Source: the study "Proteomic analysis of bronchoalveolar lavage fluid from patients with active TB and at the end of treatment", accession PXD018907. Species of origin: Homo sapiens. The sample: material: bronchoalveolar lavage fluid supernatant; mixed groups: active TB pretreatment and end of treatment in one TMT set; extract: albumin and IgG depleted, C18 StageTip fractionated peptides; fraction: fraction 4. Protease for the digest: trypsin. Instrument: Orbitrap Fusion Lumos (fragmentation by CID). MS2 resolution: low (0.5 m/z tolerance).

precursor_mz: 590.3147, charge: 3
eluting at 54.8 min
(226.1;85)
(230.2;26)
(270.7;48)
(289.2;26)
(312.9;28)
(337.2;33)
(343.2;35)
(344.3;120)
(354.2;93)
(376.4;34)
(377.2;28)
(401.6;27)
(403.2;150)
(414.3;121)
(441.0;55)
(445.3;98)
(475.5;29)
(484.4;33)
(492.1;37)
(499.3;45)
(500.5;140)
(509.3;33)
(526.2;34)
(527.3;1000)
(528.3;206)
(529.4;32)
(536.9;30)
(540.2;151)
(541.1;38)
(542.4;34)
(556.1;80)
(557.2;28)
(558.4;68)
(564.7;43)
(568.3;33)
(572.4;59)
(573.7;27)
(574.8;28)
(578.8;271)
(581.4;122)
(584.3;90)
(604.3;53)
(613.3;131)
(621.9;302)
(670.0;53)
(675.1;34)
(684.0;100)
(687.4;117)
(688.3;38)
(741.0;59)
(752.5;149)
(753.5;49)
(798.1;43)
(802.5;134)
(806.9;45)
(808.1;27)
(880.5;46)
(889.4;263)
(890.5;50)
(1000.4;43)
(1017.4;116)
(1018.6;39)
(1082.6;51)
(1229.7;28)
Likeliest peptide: (+229.16)-LAIPQQSDFHNNR (secure)
Modifications: a TMT 6/10/11-plex tag on the N-terminus
Formula: C74[13C]4H122N23[15N]O23
Theoretical neutral mass: 1767.9219 Da
Matched intensity: 72%
Bonds covered: 11 of 12
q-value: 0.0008
Protein's organism: Homo sapiens
Neutral mass: 1767.922 Da
Order taken from the database: P4-Q5
Interpreted peaks:
270.7: y4^2
289.2: y2
343.2: b1
344.3: y5^2
401.6: y6^2
403.2: y3
414.3: b2
445.3: y7^2
484.4: b7^2
499.3: a3
500.5: y8-18^2
527.3: b3
528.3: b3 isotope
540.2: y4
541.1: y4 isotope
584.3: parent-18^3
613.3: y10-17^2 or y10-18^2
621.9: y10^2
684.0: b10^2
687.4: y5
688.3: y5 isotope
741.0: b11^2
752.5: b5
753.5: b5 isotope
798.1: b12^2
802.5: y6
880.5: b6
889.4: y7
890.5: y7 isotope
1000.4: y8-17
1017.4: y8
1018.6: y8 isotope
1082.6: b8
1229.7: b9